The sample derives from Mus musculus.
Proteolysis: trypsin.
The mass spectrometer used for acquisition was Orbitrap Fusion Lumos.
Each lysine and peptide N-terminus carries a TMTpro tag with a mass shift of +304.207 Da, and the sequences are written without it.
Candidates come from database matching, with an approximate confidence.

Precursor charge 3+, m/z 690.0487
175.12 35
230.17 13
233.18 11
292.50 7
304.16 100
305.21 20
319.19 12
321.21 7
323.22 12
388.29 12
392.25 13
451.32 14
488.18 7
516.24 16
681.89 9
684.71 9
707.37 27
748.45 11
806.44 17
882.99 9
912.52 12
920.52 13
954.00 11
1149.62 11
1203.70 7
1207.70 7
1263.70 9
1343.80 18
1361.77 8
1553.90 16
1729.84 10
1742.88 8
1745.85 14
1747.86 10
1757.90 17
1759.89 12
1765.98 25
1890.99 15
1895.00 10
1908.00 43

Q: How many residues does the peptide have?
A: A total of 12 residues.

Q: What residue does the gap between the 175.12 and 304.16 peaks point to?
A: Here the gap is 129.04, a match for glutamate (E) with its residue mass of 129.04.

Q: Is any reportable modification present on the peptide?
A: No modifications to list.

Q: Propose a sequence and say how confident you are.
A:
  SWEVINSKPDER (0.99)

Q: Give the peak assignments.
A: [(175.12, "y1"), (304.16, "y2"), (305.21, "whole tag"), (392.25, "b1"), (516.24, "y4"), (707.37, "b3"), (806.44, "b4"), (882.99, "b10²⁺"), (1149.62, "y7"), (1361.77, "y9")]

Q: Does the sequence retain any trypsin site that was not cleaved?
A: No.

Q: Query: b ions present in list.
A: b1, b3, b4 and b10.